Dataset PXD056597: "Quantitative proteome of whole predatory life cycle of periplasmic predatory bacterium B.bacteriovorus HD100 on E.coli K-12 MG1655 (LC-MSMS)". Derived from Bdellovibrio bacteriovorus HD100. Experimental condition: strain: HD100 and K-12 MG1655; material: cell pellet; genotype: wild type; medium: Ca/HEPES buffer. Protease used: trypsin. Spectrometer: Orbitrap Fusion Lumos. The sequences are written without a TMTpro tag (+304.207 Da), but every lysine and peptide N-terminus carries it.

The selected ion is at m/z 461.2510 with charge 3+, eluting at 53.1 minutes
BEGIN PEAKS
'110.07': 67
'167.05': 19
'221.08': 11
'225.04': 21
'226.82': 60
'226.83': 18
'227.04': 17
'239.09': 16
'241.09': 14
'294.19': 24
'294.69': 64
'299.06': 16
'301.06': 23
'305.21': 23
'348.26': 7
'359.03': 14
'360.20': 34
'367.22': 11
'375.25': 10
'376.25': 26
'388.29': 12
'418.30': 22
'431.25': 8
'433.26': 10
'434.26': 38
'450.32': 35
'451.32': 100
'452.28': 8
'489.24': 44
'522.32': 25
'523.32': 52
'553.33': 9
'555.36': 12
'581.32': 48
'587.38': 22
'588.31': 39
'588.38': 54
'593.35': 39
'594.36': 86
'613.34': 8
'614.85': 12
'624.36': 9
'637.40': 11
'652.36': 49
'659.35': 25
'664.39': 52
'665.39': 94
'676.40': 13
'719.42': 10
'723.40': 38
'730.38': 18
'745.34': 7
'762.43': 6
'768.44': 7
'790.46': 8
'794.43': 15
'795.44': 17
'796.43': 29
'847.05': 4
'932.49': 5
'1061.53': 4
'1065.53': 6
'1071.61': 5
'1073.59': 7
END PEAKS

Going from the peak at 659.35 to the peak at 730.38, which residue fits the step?
A residue mass of 71.04, that of alanine (A), matches the observed gap of 71.03.

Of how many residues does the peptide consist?
Residues: 10.

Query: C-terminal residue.
R = arginine.

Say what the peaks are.
y3+ +GQR = 360.20, y4+ +E = 489.24, y5+ +V = 588.31, y6+ +A = 659.35, y7+ +A = 730.38, b1+ +E = 434.26, b2+ +F = 581.32, b3+ +A = 652.36, b4+ +A = 723.40, b5+ +A = 794.43, a2+ = 553.33, a3+ = 624.36, cleaved tag = 305.21

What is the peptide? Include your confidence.
  EFAAAVEGQR (very high)
Looks chimeric with: AFAAMHK, charge 3, m/z 461.94; its peaks: y1+ = 451.32, b2+ = 523.32, y2+ = 588.38, b3+ = 594.36, b4+ = 665.39, y3+ = 719.42, y4+ = 790.46, b5+ = 796.43